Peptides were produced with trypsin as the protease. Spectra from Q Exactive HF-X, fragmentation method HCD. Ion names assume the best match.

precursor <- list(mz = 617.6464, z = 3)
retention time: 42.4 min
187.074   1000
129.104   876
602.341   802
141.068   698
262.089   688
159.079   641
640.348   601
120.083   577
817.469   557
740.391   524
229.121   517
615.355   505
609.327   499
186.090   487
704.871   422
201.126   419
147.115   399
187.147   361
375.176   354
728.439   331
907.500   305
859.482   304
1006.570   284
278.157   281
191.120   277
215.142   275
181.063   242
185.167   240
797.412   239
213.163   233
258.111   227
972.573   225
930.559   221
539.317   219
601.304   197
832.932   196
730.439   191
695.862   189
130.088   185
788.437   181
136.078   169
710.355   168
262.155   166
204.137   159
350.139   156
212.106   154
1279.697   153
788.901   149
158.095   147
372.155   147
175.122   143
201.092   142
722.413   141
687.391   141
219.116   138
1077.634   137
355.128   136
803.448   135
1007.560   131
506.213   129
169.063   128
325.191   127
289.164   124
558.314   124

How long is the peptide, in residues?
Its length is 17 residues.

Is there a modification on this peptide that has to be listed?
No, none to report.

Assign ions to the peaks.
120.083,imm. F
129.104,y1-H2O
130.088,y1-NH3
147.115,y1
158.095,AN-CO internal
159.079,a2
169.063,b2-H2O
186.090,AN internal
187.074,b2
201.092,AE internal
201.126,LS internal
258.111,b3
278.157,y2
325.191,PVQ internal
350.139,SDF internal
355.128,b4-NH3
372.155,b4
539.317,y9++
602.341,y5
640.348,y11++
695.862,y12-H2O++
704.871,y12++
730.439,y6
740.391,y13++
788.901,y14-NH3++
797.412,y14++
817.469,y7
832.932,y15++
930.559,y8
1077.634,y9
1279.697,y11

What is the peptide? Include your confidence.
ADANAESDFLSKPVQMK (very strong)

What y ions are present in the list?
y1, y2, y5, y6, y7, y8, y9, y11, y12, y13, y14 and y15.